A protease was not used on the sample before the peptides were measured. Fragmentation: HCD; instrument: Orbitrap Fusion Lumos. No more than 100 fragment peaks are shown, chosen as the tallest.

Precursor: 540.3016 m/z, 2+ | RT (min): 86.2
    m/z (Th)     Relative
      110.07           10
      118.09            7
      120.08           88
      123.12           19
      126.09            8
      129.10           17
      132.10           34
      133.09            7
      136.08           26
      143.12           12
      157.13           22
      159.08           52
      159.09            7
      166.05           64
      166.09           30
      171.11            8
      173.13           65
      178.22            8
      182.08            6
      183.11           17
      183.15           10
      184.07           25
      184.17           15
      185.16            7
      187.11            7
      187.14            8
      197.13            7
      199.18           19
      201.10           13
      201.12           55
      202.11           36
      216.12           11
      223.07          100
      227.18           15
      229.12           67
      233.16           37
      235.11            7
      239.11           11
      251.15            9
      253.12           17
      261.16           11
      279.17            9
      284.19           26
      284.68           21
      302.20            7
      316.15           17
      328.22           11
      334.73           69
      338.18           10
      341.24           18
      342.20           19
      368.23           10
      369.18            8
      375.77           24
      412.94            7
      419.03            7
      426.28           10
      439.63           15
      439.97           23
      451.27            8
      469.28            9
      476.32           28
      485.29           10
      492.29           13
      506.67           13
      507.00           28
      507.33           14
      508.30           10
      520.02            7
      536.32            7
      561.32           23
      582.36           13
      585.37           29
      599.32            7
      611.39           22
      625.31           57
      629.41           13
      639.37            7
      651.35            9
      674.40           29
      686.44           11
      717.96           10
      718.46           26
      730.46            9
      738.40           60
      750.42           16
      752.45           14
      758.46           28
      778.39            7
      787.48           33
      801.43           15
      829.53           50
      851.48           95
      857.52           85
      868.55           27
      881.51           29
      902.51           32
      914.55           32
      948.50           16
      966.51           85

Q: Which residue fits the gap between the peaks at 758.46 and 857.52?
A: That is a gap of 99.06, so it matches valine (V) (residue mass 99.07).

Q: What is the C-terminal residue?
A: Methionine [M].

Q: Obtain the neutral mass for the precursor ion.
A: By the relation M = (m/z − 1.00728) × 2, M is 1078.589 Da.

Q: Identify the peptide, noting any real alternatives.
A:
1) LDLLRFVGM[Oxidation], 99%

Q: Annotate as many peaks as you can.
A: 166.05 y(1), 223.07 y(2), 625.31 y(5), 738.40 y(6), 851.48 y(7), 966.51 y(8), 229.12 b(2), 342.20 b(3), 611.39 b(5), 758.46 b(6), 857.52 b(7), 914.55 b(8), 159.08 y(2)-64, 561.32 y(5)-64, 674.40 y(6)-64, 787.48 y(7)-64, 902.51 y(8)-64, 948.50 y(8)-18, 201.12 a(2), 730.46 a(6), 829.53 a(7), 508.30 prec-64^2, 120.08 imm. F